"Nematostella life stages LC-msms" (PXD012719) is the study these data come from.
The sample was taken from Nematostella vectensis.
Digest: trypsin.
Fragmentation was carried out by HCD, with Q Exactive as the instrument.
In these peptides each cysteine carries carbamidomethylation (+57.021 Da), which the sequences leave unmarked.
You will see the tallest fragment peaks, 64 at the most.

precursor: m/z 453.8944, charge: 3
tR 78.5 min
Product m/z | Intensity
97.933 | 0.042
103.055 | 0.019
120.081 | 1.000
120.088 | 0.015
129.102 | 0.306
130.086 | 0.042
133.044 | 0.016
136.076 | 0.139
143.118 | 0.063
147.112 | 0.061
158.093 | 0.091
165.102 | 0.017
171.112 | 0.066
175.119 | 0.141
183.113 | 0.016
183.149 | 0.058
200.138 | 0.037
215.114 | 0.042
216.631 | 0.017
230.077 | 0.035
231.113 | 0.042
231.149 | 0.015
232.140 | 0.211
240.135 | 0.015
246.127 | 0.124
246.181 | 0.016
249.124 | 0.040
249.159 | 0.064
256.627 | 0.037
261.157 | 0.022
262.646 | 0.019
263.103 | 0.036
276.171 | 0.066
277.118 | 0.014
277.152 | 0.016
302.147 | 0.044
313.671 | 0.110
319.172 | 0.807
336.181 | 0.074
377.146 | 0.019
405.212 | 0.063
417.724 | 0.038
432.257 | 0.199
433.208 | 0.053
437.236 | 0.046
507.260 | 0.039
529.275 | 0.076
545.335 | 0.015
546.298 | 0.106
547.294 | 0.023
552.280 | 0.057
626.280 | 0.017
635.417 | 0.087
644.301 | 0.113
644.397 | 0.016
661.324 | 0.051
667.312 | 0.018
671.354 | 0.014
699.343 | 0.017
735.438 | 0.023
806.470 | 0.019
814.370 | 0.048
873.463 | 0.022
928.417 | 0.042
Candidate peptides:
1) FKEFFDNLSGR (prob. 98%)
Error: -0.4 ppm; Matched intensity: 64%; Backbone bonds with an ion: 9 of 10; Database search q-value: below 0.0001; From protein: Uncharacterized protein (NEMVEDRAFT_v1g243450, A7S7W7); Neutral mass: 1358.661 Da
Fragment ions: 120.081 immonium F, 158.093 y1-NH3, 175.119 y1, 215.114 y2-NH3, 216.631 y4++, 230.077 internal-DN, 232.140 y2, 249.124 internal-EF-CO, 263.103 internal-FD, 276.171 b2, 277.118 internal-EF, 302.147 y3-NH3, 319.172 y3, 377.146 internal-FDN, 405.212 b3, 432.257 y4, 529.275 y5-NH3, 546.298 y5, 552.280 b4, 644.301 y6-NH3, 661.324 y6, 671.354 a5, 699.343 b5, 814.370 b6, 928.417 b7